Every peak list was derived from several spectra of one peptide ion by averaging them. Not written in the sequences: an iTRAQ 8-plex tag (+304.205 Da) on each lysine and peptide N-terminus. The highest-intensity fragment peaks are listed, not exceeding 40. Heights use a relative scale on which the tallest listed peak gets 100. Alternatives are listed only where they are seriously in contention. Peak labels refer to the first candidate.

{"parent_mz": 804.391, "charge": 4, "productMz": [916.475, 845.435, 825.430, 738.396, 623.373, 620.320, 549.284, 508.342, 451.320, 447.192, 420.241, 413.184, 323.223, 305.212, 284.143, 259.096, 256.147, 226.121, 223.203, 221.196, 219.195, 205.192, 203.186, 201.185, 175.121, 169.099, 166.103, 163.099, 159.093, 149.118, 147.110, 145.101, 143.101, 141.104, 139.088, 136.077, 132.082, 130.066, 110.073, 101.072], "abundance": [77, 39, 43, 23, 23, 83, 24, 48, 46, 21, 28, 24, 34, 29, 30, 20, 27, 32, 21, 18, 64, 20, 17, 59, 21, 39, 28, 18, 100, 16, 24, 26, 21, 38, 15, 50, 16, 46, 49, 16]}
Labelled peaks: 451.320 = y(1)+; 508.342 = y(2)+; 623.373 = y(3)+; 738.396 = y(4)+; 825.430 = y(5)+; 420.241 = b(1)+; 549.284 = b(2)+; 620.320 = b(3)+; 845.435 = b(5)+; 916.475 = b(6)+; 141.104 = internal AP-CO; 169.099 = internal AP; 226.121 = internal PQ; 256.147 = internal PW-CO; 284.143 = internal PW; 413.184 = internal PWE; 447.192 = internal PAYD; 101.072 = immonium Q; 136.077 = immonium Y; 159.093 = immonium W; 305.212 = intact tag
Match: DEAPQAPWEGTTIPAYDGWSDDGK
Est. probability: 0.90
Mods: only the fixed ones | Calculated monoisotopic mass: 3213.5352 Da | Matched intensity: 61% | Bond coverage: 10 of 23 | Protein's organism: Escherichia coli | Order not fixed by the main ion series: P4-Q5, P7-W19

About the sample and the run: The sample derives from Escherichia coli. Fragmentation type: HCD.